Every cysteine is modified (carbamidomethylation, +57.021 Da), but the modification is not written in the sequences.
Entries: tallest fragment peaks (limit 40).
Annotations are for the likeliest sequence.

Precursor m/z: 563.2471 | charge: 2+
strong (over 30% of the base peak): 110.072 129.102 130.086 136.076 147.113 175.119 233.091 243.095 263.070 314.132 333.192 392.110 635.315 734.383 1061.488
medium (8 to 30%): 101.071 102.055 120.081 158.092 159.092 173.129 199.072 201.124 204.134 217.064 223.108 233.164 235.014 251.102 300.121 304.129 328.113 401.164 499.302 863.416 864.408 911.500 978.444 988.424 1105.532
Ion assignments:
y1	147.113
y2	333.192
y5	635.315
y6	734.383
y8	978.444
b2	263.070
b3	392.110
y1-H2O	129.102
y1-NH3	130.086
b2-CH4SO	199.072
b3-CH4SO	328.113
imm(Q)	101.071
imm(E)	102.055
imm(W)	159.092
Top candidate: M(ox)DEVSSQWK
Confidence in the match: almost certain
Modified residues: oxidation on M1; Molecular formula: C47H72N12O18S; Monoisotopic mass: 1124.4808 Da; Error: -1.0 ppm; Share of listed intensity explained: 48%; Bond coverage: 6 of 8; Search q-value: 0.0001; From protein: Spectrin alpha chain, non-erythrocytic 1 (sptan1, A0A8M9PQF2); Protein positions: 653-661; Measured neutral mass: 1124.480 Da; Order taken from the database: S5-Q7

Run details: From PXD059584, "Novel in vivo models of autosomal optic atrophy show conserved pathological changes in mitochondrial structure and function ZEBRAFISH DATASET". Sample organism: Danio rerio. Recorded for this sample: material: larval heads. Enzymatic digestion was performed using trypsin. Recorded on Q Exactive. Fragments with a clear isotope pattern were recalculated as singly charged ions.